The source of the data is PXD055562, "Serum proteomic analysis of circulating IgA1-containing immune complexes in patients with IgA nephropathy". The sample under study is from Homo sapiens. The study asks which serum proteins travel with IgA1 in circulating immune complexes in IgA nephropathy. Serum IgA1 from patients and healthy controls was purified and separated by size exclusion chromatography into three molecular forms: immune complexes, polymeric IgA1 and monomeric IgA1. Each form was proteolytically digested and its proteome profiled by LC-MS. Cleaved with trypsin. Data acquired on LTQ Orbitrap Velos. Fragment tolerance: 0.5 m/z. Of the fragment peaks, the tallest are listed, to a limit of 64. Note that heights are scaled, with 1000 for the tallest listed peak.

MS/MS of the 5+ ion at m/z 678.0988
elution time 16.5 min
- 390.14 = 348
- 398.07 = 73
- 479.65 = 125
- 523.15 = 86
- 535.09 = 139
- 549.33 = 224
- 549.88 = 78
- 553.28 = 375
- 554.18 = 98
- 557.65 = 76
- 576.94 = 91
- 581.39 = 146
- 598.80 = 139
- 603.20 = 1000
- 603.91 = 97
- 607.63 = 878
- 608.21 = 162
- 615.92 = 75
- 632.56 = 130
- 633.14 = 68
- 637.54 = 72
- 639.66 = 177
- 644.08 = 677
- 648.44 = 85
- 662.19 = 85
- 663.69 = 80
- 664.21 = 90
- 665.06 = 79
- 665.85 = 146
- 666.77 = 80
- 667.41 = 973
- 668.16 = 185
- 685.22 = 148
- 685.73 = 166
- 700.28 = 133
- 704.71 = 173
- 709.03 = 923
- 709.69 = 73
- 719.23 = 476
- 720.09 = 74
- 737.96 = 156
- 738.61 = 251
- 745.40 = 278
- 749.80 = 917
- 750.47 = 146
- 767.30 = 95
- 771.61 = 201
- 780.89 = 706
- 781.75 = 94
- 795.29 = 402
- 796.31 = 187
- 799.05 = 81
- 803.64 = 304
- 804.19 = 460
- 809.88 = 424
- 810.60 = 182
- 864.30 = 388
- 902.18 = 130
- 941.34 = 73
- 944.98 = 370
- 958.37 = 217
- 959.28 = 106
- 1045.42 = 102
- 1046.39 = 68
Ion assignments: 390.14 = y3 +SQR | 553.28 = y4 +Y | 795.29 = y6 +NQ | 398.07 = y6^2+ | 958.37 = y7 +Y | 1045.42 = y8 +S | 615.92 = y10^2+ +GQ | 745.40 = y13^2+ +GTT | 809.88 = y14^2+ +E | 902.18 = y16^2+ +SP | 664.21 = y5-17 | 554.18 = y4 iso1 | 796.31 = y6 iso1 | 959.28 = y7 iso1 | 1046.39 = y8 iso1
Assignment: GWRCDNCRRPGGEPSPEGTTGQSYNQYSQR
Certainty: 90%
Chemical formula: C138H208N48O49S2; Calculated mass: 3385.4701 Da; Precursor error: -3.7 ppm; Protein match: Fibronectin (FN1, P02751); Location: 2418-2447; Species: Homo sapiens; Precursor neutral mass: 3385.458 Da; Order not fixed by the main ion series: G1-P14, S15-P16, G18-T20, G21-Q22, N25-Q26, S28-R30